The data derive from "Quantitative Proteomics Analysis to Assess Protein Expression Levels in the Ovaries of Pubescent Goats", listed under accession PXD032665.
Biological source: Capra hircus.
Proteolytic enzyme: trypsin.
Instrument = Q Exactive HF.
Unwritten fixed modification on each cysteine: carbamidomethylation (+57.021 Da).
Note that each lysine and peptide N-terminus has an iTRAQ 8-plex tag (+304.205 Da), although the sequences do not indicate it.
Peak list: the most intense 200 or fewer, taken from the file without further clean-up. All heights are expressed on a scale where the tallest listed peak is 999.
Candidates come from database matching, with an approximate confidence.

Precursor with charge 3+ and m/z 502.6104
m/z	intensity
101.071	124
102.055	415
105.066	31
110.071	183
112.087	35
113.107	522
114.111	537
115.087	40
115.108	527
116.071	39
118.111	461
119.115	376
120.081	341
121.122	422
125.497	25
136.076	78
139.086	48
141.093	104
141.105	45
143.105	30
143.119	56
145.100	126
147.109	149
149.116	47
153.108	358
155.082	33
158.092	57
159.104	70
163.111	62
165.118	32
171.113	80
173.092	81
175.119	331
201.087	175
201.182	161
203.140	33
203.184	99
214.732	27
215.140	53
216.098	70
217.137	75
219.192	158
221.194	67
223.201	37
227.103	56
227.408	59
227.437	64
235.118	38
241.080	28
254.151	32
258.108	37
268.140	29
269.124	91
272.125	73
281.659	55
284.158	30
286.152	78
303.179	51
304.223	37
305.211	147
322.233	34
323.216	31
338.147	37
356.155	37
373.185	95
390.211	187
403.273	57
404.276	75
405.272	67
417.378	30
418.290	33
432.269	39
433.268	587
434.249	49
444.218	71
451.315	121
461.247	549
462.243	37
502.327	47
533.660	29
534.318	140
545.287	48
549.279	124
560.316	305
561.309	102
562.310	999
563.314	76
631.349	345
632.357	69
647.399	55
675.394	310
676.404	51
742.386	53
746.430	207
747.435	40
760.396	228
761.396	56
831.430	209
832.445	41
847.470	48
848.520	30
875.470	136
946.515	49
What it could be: {"QELAEAVASQR": 0.99}
Modified residues: only the fixed ones
Theoretical neutral mass: 1504.8152 Da
Explained intensity: 70%
Backbone bonds with an ion: 10 of 10
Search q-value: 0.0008
Residues whose order the peaks leave open: none
Annotation:
101.07,imm Q
102.06,imm E
112.09,imm R-17
113.11,reporter ion
114.11,reporter ion
115.11,reporter ion
118.11,reporter ion
119.12,reporter ion
121.12,reporter ion
143.12,internal-AV-28
158.09,y1-17
171.11,internal-AV
173.09,internal-AE-28
175.12,y1
201.09,internal-AE
216.10,internal-SQ
272.13,internal-AEA
286.15,y2-17
303.18,y2
305.21,tag ion
373.19,y3-17
390.21,y3
405.27,a1
433.27,b1
444.22,y4-17
461.25,y4
534.32,a2
545.29,b2-17
560.32,y5
562.31,b2
563.31,b2 iso1
631.35,y6
632.36,y6 iso1
647.40,a3
675.39,b3
742.39,y7-18
746.43,b4
747.44,b4 iso1
760.40,y7
761.40,y7 iso1
831.43,y8
875.47,b5
946.52,b6